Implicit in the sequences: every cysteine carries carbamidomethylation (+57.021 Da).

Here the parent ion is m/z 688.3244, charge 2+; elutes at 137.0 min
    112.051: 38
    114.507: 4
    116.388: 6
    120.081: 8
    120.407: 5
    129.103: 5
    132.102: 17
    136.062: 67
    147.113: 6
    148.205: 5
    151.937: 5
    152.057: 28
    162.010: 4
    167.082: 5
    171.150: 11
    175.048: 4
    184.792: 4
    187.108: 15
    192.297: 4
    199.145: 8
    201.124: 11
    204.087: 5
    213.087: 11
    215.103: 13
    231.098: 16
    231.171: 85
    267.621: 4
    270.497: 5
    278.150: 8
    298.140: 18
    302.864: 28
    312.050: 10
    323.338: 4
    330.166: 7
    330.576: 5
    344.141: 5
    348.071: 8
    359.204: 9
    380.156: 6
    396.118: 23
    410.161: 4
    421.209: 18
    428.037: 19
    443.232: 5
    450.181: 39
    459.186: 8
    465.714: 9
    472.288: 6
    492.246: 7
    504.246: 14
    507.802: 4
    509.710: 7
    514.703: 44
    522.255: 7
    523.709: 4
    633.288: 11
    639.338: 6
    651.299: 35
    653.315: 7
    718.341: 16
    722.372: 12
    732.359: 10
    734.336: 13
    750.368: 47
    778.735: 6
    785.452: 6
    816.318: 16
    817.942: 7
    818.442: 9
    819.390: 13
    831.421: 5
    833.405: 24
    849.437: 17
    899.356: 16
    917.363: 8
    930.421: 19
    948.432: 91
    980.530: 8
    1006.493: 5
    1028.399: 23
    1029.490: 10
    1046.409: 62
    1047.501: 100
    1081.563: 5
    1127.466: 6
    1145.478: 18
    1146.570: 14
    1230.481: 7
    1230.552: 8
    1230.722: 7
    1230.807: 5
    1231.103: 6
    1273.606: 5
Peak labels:
ion	m/z
y1+	132.102
int. VV-CO	171.150
a2+	187.108
int. VV	199.145
int. ET-H2O	213.087
b2+	215.103
int. ET	231.098
y2+	231.171
b3-H3PO4+	298.140
int. TEV	330.166
b3+	396.118
int. PPPE	421.209
b5-H3PO4+	492.246
int. PPPET	522.255
p-H3PO4++	639.338
int. PPPETE	651.299
int. PPETEV	653.315
b7-H3PO4+	718.341
b7+	816.318
b8-H3PO4+	819.390
b8-H2O+	899.356
b8+	917.363
b9-H3PO4+	948.432
y9+	980.530
b9-H2O+	1028.399
b9+	1046.409
b10-H3PO4+	1047.501
b10-H2O+	1127.466
b10+	1145.478
b11-H3PO4+	1146.570
Proposed peptide: DVT(ph)PPPETEVVL
Chance of being right: 0.99
PTMs: phosphorylation on T3; Elemental formula: C58H95N12O24P; Backbone bonds with an ion: 7 of 11; Taxon: Homo sapiens; Termini: one end was not made by the enzyme

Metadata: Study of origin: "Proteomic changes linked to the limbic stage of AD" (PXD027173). The biological material was derived from Homo sapiens. Conditions of this sample: material: brain tissue, entorhinal cortex; clinical group: Alzheimer's disease (Braak stage III-IV); extract: Fe(III)-IMAC phosphopeptide enrichment. Proteins were cut into peptides with trypsin. Instrument: Q Exactive HF, HCD.